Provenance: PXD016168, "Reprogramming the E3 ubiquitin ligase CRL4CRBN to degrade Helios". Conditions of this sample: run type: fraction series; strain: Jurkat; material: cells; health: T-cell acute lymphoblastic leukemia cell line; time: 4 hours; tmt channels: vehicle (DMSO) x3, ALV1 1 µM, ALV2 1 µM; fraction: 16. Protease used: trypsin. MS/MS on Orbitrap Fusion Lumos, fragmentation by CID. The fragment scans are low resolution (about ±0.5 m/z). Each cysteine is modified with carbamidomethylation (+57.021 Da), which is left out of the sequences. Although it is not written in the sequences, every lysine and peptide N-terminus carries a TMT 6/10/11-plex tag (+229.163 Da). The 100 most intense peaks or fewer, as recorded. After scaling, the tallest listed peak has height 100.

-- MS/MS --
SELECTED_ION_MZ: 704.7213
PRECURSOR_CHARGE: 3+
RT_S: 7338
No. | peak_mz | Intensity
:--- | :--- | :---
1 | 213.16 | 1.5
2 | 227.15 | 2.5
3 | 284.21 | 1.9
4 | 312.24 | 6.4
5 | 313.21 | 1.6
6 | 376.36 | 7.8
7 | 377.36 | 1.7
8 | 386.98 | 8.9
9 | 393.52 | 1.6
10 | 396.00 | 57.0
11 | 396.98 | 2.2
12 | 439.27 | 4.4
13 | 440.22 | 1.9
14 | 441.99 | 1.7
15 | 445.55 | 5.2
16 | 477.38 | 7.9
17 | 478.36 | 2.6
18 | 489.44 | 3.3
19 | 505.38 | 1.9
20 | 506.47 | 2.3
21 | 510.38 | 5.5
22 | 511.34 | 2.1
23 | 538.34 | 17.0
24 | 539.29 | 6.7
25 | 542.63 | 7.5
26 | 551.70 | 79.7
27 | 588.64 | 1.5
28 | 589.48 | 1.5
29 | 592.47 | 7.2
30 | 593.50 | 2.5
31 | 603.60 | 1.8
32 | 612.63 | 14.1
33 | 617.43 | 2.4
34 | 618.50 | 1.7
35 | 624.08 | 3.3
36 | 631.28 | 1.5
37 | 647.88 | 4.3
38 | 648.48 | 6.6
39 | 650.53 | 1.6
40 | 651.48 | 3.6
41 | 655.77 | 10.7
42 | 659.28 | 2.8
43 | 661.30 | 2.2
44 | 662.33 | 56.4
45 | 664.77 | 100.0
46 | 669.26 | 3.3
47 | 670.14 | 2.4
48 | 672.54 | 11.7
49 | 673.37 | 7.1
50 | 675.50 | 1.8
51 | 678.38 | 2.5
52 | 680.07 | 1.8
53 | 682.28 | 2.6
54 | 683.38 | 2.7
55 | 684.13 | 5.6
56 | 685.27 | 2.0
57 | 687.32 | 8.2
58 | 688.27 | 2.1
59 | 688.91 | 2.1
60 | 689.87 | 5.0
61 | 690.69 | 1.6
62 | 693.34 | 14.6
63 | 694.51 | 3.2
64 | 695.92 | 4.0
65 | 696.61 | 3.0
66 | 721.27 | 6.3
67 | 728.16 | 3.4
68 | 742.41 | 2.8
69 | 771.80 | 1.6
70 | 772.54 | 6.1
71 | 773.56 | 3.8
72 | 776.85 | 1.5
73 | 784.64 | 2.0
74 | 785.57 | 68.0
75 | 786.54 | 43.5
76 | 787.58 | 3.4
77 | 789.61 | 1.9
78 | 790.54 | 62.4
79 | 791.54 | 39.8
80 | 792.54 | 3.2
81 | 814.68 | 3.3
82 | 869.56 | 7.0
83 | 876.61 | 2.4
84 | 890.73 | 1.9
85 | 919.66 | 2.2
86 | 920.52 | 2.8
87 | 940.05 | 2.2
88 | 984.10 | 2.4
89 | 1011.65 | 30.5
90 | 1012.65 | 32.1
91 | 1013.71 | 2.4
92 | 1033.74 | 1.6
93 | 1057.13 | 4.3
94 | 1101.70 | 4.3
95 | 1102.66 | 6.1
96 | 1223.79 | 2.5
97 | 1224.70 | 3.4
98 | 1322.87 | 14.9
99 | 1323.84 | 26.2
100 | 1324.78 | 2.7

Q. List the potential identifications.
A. EEALLPEPDVPTDTK (prob. 0.99)

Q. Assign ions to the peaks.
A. 376.36 -> y1; 477.38 -> y2; 592.47 -> y3; 693.34 -> y4; 790.54 -> y5; 396.00 -> y5++; 1101.70 -> y8; 551.70 -> y8++; 664.77 -> y10++; 672.54 -> b4; 785.57 -> b5; 1011.65 -> b7; 506.47 -> b7++; 1223.79 -> b9; 612.63 -> b9++; 1322.87 -> b10; 662.33 -> b10++; 772.54 -> y5-H2O; 386.98 -> y5-H2O++; 655.77 -> y10-H2O++ or y10-NH3++; 377.36 -> y1 M+1; 478.36 -> y2 M+1; 593.50 -> y3 M+1; 694.51 -> y4 M+1; 786.54 -> b5 M+1; 791.54 -> y5 M+1

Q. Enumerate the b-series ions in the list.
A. b4, b5, b7, b9 and b10.

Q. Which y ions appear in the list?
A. y1, y2, y3, y4, y5, y8 and y10.